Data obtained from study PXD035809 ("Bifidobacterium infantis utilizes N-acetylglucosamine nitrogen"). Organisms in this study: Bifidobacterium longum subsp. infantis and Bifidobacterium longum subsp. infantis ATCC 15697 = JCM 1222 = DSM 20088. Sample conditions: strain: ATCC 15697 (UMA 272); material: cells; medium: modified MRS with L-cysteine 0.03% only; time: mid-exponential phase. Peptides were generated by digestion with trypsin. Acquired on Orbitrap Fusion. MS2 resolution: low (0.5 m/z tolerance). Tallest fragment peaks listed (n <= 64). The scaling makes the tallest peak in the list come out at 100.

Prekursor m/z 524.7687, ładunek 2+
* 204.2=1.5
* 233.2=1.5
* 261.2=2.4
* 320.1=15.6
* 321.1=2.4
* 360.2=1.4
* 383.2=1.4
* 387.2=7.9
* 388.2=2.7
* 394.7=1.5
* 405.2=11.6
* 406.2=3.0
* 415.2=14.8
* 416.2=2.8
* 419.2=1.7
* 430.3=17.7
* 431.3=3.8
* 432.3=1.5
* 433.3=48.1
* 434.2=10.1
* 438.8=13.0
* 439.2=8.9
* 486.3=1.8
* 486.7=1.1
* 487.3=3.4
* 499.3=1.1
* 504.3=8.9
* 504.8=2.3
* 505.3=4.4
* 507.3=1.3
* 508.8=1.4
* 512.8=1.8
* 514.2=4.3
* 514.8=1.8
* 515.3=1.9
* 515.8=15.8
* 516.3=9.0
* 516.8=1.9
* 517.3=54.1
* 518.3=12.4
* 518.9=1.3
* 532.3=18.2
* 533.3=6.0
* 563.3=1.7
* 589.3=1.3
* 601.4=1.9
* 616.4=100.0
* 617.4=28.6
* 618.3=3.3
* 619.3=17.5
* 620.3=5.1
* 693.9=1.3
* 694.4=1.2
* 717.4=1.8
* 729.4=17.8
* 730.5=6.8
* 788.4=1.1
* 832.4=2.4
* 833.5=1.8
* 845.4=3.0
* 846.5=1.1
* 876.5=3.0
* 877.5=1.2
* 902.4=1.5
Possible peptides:
1) GDFIVSPEGK	near certain, 99%
Modifications: none
Theoretical neutral mass: 1047.5237 Da
Explained intensity: 83%
Taxon: Bifidobacterium longum
Observed mass: 1047.523 Da
Fragment annotation:
* 204.2=1.5 [?]
* 233.2=1.5 [?]
* 261.2=2.4 [?]
* 320.1=15.6 [b3]
* 321.1=2.4 [?]
* 360.2=1.4 [?]
* 383.2=1.4 [?]
* 387.2=7.9 [?]
* 388.2=2.7 [?]
* 394.7=1.5 [?]
* 405.2=11.6 [a4]
* 406.2=3.0 [?]
* 415.2=14.8 [b4-H2O]
* 416.2=2.8 [?]
* 419.2=1.7 [?]
* 430.3=17.7 [y4]
* 431.3=3.8 [y4 iso1]
* 432.3=1.5 [?]
* 433.3=48.1 [b4]
* 434.2=10.1 [b4 iso1]
* 438.8=13.0 [y8++]
* 439.2=8.9 [?]
* 486.3=1.8 [?]
* 486.7=1.1 [?]
* 487.3=3.4 [y9-H2O++]
* 499.3=1.1 [?]
* 504.3=8.9 [a5]
* 504.8=2.3 [?]
* 505.3=4.4 [?]
* 507.3=1.3 [?]
* 508.8=1.4 [?]
* 512.8=1.8 [?]
* 514.2=4.3 [b5-H2O]
* 514.8=1.8 [?]
* 515.3=1.9 [?]
* 515.8=15.8 [prec-H2O++]
* 516.3=9.0 [?]
* 516.8=1.9 [?]
* 517.3=54.1 [y5]
* 518.3=12.4 [y5 iso1]
* 518.9=1.3 [?]
* 532.3=18.2 [b5]
* 533.3=6.0 [b5 iso1]
* 563.3=1.7 [?]
* 589.3=1.3 [?]
* 601.4=1.9 [?]
* 616.4=100.0 [y6]
* 617.4=28.6 [y6 iso1]
* 618.3=3.3 [?]
* 619.3=17.5 [b6]
* 620.3=5.1 [b6 iso1]
* 693.9=1.3 [?]
* 694.4=1.2 [?]
* 717.4=1.8 [?]
* 729.4=17.8 [y7]
* 730.5=6.8 [y7 iso1]
* 788.4=1.1 [?]
* 832.4=2.4 [?]
* 833.5=1.8 [?]
* 845.4=3.0 [b8]
* 846.5=1.1 [b8 iso1]
* 876.5=3.0 [y8]
* 877.5=1.2 [y8 iso1]
* 902.4=1.5 [?]